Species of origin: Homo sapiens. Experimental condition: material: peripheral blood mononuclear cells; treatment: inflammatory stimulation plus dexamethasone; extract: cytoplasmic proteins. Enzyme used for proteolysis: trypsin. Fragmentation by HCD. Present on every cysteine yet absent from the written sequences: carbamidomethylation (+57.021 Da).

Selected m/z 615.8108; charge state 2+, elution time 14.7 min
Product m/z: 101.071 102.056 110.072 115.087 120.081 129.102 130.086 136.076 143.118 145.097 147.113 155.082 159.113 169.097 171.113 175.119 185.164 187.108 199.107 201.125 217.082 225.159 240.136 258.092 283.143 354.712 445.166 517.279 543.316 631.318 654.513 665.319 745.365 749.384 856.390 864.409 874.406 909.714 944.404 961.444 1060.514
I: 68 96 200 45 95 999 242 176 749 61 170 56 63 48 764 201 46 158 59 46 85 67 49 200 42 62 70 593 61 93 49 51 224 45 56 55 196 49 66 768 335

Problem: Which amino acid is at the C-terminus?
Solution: K (lysine).

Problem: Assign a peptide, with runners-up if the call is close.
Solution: {"AVVSENNPCIK": "99%"}

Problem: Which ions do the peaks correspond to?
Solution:
- 102.056: immonium E
- 129.102: y1-H2O
- 130.086: y1-NH3
- 143.118: a2
- 147.113: y1
- 159.113: internal-VS-CO
- 169.097: internal-VS-H2O
- 171.113: b2
- 187.108: internal-VS
- 217.082: internal-SE
- 258.092: internal-PC
- 445.166: internal-SENN
- 517.279: y4
- 631.318: y5
- 745.365: y6
- 856.390: y7-H2O
- 874.406: y7
- 944.404: y8-NH3
- 961.444: y8
- 1060.514: y9

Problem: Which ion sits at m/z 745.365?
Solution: The ion observed at m/z 745.365 is y6. It represents the last 6 residues (NNPCIK), charge 1+.

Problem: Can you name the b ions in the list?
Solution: b2.

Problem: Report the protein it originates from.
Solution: Tyrosine-protein kinase ITK/TSK (ITK, Q08881), residues 281 to 291.